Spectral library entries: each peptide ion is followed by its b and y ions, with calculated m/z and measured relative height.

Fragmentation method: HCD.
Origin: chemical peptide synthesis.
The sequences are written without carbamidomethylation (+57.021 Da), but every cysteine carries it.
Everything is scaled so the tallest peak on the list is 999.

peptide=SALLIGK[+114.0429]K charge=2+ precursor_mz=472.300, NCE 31
147.113   40 y1; 159.076   270 b2; 272.160   669 b3; 280.182   10 y4++; 336.724   20 y5++
385.245   160 b4; 389.251   150 y2; 393.266   20 y6++; 446.272   709 y3; 498.329   10 b5
559.356   999 y4; 672.440   639 y5; 785.524   210 y6

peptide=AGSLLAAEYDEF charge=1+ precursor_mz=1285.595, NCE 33
129.066   36 b2; 166.086   71 y1; 216.098   583 b3; 295.129   95 y2; 329.182   999 b4
410.156   83 y3; 442.266   714 b5; 513.303   619 b6; 573.219   83 y4; 584.340   297 b7
713.383   143 b8

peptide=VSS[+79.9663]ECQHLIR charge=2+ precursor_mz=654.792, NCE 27
175.119   999 y1; 187.108   240 b2; 288.203   649 y2; 401.287   549 y3; 413.721   190 y6++
478.243   559 y7++; 538.346   609 y4; 561.742   619 y8++; 605.258   270 y9++; 666.405   559 y5
826.435   490 y6; 908.297   130 b7; 955.478   869 y7; 1122.476   100 y8; 1134.465   90 b9

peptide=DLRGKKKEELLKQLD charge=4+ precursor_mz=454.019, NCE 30
134.045   729 y1; 229.118   50 b2; 247.129   100 y2; 308.687   50 y5++; 349.719   50 b6++
362.208   120 b9+++; 375.187   90 y3; 399.903   440 b10+++; 413.767   999 b7++; 437.598   230 b11+++
478.288   70 b8++; 480.296   150 b12+++; 503.282   519 y4; 522.982   609 b13+++; 528.986   50 y13+++
542.809   320 b9++; 560.677   400 b14+++; 570.336   110 b5; 599.351   699 b10++; 616.366   330 y5
655.893   679 b11++; 698.431   70 b6; 719.941   430 b12++; 783.970   130 b13++